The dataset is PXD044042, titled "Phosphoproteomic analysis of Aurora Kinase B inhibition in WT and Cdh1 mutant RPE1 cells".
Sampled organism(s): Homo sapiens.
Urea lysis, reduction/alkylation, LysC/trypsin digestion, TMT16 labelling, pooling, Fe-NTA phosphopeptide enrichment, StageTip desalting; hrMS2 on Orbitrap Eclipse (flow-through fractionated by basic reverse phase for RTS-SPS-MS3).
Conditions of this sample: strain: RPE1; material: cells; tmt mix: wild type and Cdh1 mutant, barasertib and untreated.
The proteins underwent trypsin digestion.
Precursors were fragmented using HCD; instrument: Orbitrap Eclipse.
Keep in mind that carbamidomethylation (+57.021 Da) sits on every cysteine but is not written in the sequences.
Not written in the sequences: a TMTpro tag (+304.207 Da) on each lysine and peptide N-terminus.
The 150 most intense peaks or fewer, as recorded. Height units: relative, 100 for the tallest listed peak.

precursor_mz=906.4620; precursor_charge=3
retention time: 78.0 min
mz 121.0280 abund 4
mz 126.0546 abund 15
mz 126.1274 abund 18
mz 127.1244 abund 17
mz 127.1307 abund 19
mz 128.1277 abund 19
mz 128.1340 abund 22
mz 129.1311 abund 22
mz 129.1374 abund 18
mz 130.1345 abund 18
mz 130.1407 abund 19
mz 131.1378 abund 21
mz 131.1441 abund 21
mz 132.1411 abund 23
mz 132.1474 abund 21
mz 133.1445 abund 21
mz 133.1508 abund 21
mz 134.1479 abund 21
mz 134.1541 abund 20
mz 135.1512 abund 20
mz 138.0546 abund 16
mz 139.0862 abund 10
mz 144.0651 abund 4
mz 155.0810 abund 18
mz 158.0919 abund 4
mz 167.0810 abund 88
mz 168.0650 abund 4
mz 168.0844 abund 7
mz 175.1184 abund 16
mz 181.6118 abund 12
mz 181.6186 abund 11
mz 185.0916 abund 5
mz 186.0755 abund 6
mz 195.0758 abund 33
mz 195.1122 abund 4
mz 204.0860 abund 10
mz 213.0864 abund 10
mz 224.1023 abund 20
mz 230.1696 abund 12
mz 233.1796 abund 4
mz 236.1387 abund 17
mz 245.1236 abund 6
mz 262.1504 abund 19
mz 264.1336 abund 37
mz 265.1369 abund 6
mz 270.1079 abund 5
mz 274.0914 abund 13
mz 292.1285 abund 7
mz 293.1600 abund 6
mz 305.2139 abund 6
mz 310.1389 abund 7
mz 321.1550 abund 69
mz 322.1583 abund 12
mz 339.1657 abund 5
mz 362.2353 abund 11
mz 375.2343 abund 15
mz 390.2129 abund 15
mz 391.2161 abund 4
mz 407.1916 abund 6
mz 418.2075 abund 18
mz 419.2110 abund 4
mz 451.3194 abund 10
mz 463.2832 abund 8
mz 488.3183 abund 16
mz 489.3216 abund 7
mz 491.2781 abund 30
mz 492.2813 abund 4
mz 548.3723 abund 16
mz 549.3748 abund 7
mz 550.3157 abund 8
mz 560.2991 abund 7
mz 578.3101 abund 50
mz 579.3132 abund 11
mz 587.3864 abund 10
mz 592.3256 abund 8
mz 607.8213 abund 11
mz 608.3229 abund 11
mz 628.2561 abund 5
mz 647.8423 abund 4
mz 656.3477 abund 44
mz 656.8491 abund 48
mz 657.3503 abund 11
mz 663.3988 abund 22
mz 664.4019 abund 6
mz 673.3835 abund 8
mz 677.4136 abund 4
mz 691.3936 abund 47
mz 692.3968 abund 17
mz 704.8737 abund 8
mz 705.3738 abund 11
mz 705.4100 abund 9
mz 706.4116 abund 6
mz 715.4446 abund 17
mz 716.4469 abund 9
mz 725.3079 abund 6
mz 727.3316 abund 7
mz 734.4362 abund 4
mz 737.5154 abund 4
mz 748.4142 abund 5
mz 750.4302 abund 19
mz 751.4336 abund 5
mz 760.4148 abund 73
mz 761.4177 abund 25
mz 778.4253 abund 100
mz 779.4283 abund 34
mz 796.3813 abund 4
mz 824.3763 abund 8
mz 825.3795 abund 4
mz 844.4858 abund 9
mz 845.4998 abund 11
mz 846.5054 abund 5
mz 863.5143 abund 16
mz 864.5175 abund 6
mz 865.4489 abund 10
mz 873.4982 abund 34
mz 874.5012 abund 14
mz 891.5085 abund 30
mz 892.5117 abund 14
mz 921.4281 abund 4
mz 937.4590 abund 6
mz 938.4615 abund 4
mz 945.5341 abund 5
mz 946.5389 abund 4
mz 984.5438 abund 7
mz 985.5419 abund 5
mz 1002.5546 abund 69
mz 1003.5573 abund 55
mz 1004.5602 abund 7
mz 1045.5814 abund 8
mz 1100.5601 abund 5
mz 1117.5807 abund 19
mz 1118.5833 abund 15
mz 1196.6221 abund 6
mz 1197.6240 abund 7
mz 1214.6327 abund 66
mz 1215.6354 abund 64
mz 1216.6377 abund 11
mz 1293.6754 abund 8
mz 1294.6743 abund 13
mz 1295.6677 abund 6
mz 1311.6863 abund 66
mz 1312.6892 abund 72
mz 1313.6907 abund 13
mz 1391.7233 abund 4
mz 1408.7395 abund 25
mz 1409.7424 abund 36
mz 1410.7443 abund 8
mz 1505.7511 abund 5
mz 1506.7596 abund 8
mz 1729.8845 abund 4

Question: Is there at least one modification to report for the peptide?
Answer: Yes. On the peptide: phosphorylation on S10.

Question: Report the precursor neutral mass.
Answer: The value is 2716.364 Da, the product of (m/z − 1.00728) and 3.

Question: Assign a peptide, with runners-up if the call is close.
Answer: GESLSLPGPS(ph)PPPDGTEQVIISR
Reliability: 99%
Next best: -

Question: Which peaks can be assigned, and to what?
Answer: 126.1274 (reporter ion), 127.1244 (reporter ion), 127.1307 (reporter ion), 128.1277 (reporter ion), 128.1340 (reporter ion), 129.1311 (reporter ion), 129.1374 (reporter ion), 130.1345 (reporter ion), 130.1407 (reporter ion), 131.1378 (reporter ion), 131.1441 (reporter ion), 132.1411 (reporter ion), 132.1474 (reporter ion), 133.1445 (reporter ion), 133.1508 (reporter ion), 134.1479 (reporter ion), 134.1541 (reporter ion), 135.1512 (reporter ion), 155.0810 (int PG), 158.0919 (y1-NH3), 175.1184 (y1), 185.0916 (int PD-CO), 195.1122 (int PP), 213.0864 (int PD), 245.1236 (y2-NH3), 262.1504 (y2), 270.1079 (int PDG), 305.2139 (tag ion), 310.1389 (int PPD), 362.2353 (b1), 375.2343 (y3), 407.1916 (int PPPD), 463.2832 (a2), 488.3183 (y4), 489.3216 (y4 isotope), 491.2781 (b2), 492.2813 (b2 isotope), 550.3157 (a3), 560.2991 (b3-H2O), 578.3101 (b3), 579.3132 (b3 isotope), 587.3864 (y5), 607.8213 (y11 2+), 608.3229 (y11 2+ isotope), 628.2561 (int PDGTEQ), 656.3477 (y12 2+), 656.8491 (y12 2+ isotope), 657.3503 (y12 2+ 2nd isotope), 663.3988 (a4), 664.4019 (a4 isotope), 673.3835 (b4-H2O), 691.3936 (b4), 692.3968 (b4 isotope), 704.8737 (y13 2+), 705.3738 (y13 2+ isotope), 715.4446 (y6), 716.4469 (y6 isotope), 750.4302 (a5), 751.4336 (a5 isotope), 760.4148 (b5-H2O), 761.4177 (b5-H2O isotope), 778.4253 (b5), 779.4283 (b5 isotope), 844.4858 (y7), 863.5143 (a6), 864.5175 (a6 isotope), 873.4982 (b6-H2O), 874.5012 (b6-H2O isotope), 891.5085 (b6), 892.5117 (b6 isotope), 945.5341 (y8), 946.5389 (y8 isotope), 984.5438 (y9-H2O), 985.5419 (y9-H2O isotope), 1002.5546 (y9), 1003.5573 (y9 isotope), 1004.5602 (y9 2nd isotope), 1045.5814 (b8), 1100.5601 (y10-NH3), 1117.5807 (y10), 1118.5833 (y10 isotope), 1196.6221 (y11-H2O), 1197.6240 (y11-H2O isotope), 1214.6327 (y11), 1215.6354 (y11 isotope), 1216.6377 (y11 2nd isotope), 1293.6754 (y12-H2O), 1311.6863 (y12), 1312.6892 (y12 isotope), 1313.6907 (y12 2nd isotope), 1391.7233 (y13-NH3), 1408.7395 (y13), 1409.7424 (y13 isotope), 1410.7443 (y13 2nd isotope)

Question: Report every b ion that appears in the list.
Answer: b1, b2, b3, b4, b5, b6 and b8.

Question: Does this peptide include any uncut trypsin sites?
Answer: None.